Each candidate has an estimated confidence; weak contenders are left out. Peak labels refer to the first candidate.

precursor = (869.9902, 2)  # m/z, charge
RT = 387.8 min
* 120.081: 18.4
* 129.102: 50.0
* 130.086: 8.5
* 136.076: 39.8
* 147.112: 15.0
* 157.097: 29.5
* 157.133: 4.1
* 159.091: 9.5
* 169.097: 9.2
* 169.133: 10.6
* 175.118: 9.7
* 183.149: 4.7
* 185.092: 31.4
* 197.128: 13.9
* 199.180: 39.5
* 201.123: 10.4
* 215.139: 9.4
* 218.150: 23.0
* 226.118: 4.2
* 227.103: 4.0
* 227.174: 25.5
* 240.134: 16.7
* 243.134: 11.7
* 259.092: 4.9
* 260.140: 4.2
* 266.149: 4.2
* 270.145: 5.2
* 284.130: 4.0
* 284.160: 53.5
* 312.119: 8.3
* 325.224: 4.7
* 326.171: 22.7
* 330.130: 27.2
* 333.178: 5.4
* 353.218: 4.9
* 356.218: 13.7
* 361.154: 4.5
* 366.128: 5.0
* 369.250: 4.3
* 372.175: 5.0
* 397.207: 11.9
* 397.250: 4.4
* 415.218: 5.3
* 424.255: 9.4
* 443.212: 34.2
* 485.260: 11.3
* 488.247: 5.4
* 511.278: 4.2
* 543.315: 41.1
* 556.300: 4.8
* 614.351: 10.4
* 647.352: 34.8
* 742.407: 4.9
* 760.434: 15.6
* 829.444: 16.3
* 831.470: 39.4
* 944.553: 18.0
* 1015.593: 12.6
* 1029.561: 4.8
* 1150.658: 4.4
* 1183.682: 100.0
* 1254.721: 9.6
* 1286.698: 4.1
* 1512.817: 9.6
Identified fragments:
ion	m/z
imm. F	120.081
y1	175.118
a2	199.180
b2	227.174
int APA	240.134
int EEA-H2O	312.119
int PEV	326.171
int EEA	330.130
int PAAI	353.218
b3	356.218
int AIAL	369.250
int IEE	372.175
int PAAIA	424.255
int IEEA	443.212
b4	485.260
b5	556.300
y5	647.352
y6	760.434
y7	831.470
y8	944.553
y9	1015.593
y11	1183.682
y12	1254.721
y14	1512.817
Peptide call: IIEEAPAAIALPEVFR
Posterior probability: 99%
Other candidates: none
Elemental formula: C81H131N19O23
Calculated monoisotopic mass: 1737.9665 Da
Share of listed intensity explained: 50%
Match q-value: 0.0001
Protein: Acetyl-CoA carboxylase (TRIADDRAFT_22916, B3RSH2)
Position in protein: 288-303
Measured neutral mass: 1737.966 Da
Residues whose order the peaks leave open: P6-A7, P12-F15

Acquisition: Source species: Trichoplax sp. H2. The protein sample was treated with trypsin for digestion. Instrument = Q Exactive; fragmentation = HCD.